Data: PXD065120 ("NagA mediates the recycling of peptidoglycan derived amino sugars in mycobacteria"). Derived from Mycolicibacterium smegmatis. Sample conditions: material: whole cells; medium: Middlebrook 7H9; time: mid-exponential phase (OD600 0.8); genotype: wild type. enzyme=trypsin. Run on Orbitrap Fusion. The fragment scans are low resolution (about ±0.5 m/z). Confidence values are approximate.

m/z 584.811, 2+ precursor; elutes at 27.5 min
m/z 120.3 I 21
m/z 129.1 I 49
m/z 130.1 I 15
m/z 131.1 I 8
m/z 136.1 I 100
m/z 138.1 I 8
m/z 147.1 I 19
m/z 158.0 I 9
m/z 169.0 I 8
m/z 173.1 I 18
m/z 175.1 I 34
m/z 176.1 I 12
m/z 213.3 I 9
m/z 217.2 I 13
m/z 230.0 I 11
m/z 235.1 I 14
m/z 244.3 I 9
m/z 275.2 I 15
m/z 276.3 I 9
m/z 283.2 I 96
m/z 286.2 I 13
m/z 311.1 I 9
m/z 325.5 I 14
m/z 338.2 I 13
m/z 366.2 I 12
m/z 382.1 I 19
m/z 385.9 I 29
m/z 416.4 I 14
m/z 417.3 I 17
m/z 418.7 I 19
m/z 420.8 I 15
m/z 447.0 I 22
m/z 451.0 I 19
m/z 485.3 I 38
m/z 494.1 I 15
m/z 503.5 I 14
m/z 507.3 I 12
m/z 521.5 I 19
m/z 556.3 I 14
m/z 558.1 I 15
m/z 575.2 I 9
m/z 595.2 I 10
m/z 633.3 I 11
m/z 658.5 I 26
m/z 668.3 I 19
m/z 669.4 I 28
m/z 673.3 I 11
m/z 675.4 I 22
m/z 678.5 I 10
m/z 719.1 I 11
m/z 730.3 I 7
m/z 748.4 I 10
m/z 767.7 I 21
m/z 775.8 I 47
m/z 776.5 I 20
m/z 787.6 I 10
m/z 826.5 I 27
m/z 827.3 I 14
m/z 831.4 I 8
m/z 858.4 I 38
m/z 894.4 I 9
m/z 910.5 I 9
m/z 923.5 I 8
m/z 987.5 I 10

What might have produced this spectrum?
YFAEHFVKK (high)

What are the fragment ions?
F immonium (120.3), y1-H2O (129.1), y1 (147.1), y2 (275.2), a2 (283.2), b2 (311.1), b3 (382.1), y4 (521.5), y5 (658.5), y6 (787.6), y7 (858.4), b7 (894.4)

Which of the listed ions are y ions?
y1, y2, y4, y5, y6 and y7.

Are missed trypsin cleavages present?
Yes: after K8 (1 in all).

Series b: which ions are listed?
b2, b3 and b7.

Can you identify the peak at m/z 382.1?
m/z 382.1 = b3; the first 3 residues (YFA), charge 1+.